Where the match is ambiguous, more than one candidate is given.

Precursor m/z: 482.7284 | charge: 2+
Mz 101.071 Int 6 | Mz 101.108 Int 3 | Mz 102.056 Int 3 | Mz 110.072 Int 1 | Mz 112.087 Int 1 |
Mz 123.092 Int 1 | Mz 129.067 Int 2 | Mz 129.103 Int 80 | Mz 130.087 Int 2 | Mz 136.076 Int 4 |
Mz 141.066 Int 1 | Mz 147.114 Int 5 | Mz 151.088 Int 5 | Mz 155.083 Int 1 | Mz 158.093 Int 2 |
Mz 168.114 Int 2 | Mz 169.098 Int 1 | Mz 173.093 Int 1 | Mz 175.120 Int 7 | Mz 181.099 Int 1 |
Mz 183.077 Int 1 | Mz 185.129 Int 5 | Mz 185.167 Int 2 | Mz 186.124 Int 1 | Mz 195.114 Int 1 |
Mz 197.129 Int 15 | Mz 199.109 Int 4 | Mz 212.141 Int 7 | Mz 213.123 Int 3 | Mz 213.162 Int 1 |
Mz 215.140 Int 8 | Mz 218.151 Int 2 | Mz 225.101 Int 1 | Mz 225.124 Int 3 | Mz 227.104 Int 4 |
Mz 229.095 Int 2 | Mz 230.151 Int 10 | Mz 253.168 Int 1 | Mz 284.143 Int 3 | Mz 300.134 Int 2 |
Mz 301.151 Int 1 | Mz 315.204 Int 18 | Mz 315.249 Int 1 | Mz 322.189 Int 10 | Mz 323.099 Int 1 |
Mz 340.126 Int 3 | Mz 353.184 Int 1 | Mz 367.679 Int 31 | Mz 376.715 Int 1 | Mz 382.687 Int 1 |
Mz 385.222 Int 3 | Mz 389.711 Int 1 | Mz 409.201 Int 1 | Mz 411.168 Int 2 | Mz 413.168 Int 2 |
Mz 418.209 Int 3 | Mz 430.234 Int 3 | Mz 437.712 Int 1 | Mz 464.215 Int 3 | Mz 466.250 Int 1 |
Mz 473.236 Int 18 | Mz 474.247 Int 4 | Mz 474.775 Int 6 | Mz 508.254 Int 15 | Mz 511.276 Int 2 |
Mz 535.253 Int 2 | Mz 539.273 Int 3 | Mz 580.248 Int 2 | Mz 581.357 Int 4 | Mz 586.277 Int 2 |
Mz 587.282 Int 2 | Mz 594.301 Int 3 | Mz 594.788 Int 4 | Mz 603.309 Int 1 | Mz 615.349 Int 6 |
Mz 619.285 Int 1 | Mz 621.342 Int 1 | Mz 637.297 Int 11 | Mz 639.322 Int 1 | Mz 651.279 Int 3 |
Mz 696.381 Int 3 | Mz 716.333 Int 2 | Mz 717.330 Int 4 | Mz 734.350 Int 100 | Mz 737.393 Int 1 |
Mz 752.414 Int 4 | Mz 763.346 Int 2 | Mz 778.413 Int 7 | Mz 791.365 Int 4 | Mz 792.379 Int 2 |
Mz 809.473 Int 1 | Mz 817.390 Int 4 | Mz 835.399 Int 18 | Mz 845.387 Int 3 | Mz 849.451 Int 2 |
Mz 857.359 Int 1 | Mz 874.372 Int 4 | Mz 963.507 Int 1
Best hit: EALAM[+15.9949]EER
Probability: 0.90
Elemental formula: C38H65N11O16S
Precursor mass error: +9.4 ppm
Bonds covered: 5 of 7
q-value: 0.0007
From protein: Methyltransferase domain protein (DEACI_1612, A0A8S0W7N2)
Location: 202-209
Precursor neutral mass: 963.442 Da
Stretches of unproven order: M5-E7
Fragment assignments: 835.399 (y(7)), 175.120 (y(1)), 817.390 (y(7)-H2O), 651.279 (y(5)), 418.209 (y(7)²⁺), 102.056 (a(1)), 580.248 (y(4)), 158.093 (y(1)-NH3), 587.282 (y(5)-CH4SO), 173.093 (a(2)), 112.087 (Imm-R-NH3), 409.201 (y(7)-H2O²⁺), 183.077 (b(2)-H2O), 382.687 (y(6)²⁺)
Probable second peptide in the scan: ELQNNAYGKDPAK, charge 3, m/z 483.25; its peaks: 147.114 (y(1)), 218.151 (y(2)), 315.204 (y(3)), 430.234 (y(4)), 615.349 (y(6)), 778.413 (y(7)), 849.451 (y(8))

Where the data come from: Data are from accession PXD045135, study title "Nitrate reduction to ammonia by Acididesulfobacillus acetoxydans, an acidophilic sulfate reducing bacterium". The sample derives from Acididesulfobacillus acetoxydans. Sample conditions: strain: DSM 29876; material: cells; medium: anoxic basal medium with glycerol and yeast extract; time: mid-exponential phase; treatment: nitrate as electron acceptor (20 mM nitrate). Proteolytic enzyme: trypsin. Acquisition: HCD on Orbitrap Exploris 480.